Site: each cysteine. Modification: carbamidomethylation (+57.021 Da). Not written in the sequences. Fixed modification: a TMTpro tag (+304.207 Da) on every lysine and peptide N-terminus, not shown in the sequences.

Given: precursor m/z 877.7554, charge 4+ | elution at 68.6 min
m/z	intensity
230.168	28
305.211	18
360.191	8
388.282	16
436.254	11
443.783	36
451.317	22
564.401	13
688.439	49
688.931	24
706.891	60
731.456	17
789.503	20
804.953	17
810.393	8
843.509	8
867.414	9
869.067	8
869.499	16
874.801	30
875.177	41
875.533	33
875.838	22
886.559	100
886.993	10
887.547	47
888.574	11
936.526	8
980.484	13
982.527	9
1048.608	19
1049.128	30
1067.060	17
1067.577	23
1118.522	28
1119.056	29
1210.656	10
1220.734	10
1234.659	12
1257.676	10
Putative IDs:
#1 MMENGIKPVYVFDGKPPQLK, 99%
Molecular formula: C137[13C]28H267N29[15N]8O40S2
Monoisotopic mass: 3507.0140 Da
Intensity explained: 49%
Fragment ions:
* 305.211 = intact tag
* 360.191 = int. PVY
* 436.254 = b1
* 443.783 = y5^2+
* 451.317 = y1
* 564.401 = y2
* 688.439 = y7^2+
* 706.891 = b7^2+
* 789.503 = y4
* 804.953 = b9^2+
* 843.509 = y14^3+
* 874.801 = b15^3+
* 886.559 = y5
* 980.484 = b6
* 1048.608 = y13^2+
* 1067.060 = b13^2+

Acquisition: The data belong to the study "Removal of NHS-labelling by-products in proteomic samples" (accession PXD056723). Species listed for the study: Homo sapiens and Bos taurus. The sample: strain: Expi293; material: cell line tryptic peptides; treatment: Tris quench. The sample was digested using trypsin. Note that the data were acquired on Orbitrap Ascend with HCD fragmentation.